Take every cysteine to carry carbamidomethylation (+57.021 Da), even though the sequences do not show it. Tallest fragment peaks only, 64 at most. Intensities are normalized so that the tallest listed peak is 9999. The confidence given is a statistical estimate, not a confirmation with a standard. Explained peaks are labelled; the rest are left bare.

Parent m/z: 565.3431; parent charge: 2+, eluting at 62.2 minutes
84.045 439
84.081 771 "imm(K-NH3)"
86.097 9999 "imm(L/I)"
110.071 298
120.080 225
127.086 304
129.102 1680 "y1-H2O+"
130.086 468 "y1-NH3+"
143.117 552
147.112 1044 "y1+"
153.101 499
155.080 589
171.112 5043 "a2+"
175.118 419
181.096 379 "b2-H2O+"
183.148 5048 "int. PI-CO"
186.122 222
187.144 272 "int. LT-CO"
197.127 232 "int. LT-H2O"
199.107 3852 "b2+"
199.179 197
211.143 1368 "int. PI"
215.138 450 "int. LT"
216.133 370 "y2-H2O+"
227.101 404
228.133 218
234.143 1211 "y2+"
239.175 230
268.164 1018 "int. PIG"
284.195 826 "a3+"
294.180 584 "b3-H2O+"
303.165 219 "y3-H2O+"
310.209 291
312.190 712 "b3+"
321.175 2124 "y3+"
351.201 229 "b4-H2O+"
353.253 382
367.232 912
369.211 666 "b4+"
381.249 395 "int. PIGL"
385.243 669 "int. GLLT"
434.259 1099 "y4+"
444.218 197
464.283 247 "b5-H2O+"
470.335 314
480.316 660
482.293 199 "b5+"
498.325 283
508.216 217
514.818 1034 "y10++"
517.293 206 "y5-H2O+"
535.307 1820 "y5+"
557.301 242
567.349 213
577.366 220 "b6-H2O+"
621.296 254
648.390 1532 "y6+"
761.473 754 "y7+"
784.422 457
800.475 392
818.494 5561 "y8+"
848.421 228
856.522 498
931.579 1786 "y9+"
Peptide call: TPIGLLTLSSK (prob. 0.99)
Formula: C51H92N12O16 | Precursor error: -3.3 ppm | Explained intensity: 84% | Bonds covered: 10 of 10 | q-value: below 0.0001 | From protein: DUF5666 domain-containing protein (NITMOv2_4586, A0A0K2GJD1) | Organism: Nitrospira moscoviensis | Measured neutral mass: 1128.672 Da | Order taken from the database: none

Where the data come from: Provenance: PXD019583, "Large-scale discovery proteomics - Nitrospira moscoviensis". Organism of origin: Nitrospira moscoviensis. Conditions of this sample: run type: fraction series; strain: M-1; genome: NZ_CP011801.1; material: cells; medium: NOB mineral salts medium with nitrite; setting: membrane bioreactor, steady state; extract: soluble protein fraction, high pH reversed-phase fractionated; fraction: high pH fraction 6. Protein digestion was performed with trypsin. The spectra were recorded on Q Exactive.